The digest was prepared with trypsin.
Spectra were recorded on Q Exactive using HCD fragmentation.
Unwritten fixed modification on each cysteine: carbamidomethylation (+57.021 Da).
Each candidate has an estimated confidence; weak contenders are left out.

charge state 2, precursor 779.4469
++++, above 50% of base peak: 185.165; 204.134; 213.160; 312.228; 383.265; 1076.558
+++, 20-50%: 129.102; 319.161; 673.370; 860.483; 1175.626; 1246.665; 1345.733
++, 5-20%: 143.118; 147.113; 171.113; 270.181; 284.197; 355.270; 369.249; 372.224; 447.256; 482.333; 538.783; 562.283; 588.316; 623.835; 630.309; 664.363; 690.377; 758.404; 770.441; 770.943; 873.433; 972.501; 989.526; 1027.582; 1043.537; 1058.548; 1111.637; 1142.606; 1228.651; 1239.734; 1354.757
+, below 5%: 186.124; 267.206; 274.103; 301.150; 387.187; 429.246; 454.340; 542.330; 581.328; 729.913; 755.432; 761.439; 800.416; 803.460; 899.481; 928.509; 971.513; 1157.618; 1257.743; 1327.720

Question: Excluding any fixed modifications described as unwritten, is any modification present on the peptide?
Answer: Yes, report deamidation on N13.

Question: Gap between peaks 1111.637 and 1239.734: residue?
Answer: Between the peaks lies a gap of 128.097, matching lysine (K), for which the residue mass is 128.095.

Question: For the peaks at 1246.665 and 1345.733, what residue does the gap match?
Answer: A gap of 99.068 fits valine (V), residue mass 99.068.

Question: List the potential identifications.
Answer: VIVAVSEGIKDKN(deam)GK, 99%

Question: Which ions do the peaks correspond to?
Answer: 129.102: y1-H2O, 143.118: int(VA-CO), 147.113: y1, 171.113: int(VA), 185.165: a2, 186.124: y2-H2O, 204.134: y2, 213.160: b2, 270.181: int(VAV), 274.103: int(SEG), 284.197: int(IVA), 301.150: y3-H2O, 312.228: b3, 319.161: y3, 355.270: a4, 372.224: int(KDK), 383.265: b4, 387.187: int(AVSE), 429.246: y4-H2O, 447.256: y4, 454.340: a5, 482.333: b5, 538.783: y10(2+), 562.283: y5, 588.316: y11(2+), 623.835: y12(2+), 664.363: y13-H2O(2+), 673.370: y13(2+), 690.377: y6, 729.913: y14(2+), 755.432: b8, 770.441: p-H2O(2+), 770.943: p-H2O(2+) M+1, 803.460: y7, 860.483: y8, 971.513: y9-H2O, 972.501: y9-NH3, 989.526: y9, 1058.548: y10-H2O, 1076.558: y10, 1111.637: b11, 1157.618: y11-H2O, 1175.626: y11, 1228.651: y12-H2O, 1239.734: b12, 1246.665: y12, 1327.720: y13-H2O, 1345.733: y13, 1354.757: b13

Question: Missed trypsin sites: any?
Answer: 2; cleavage was missed after K10 and K12.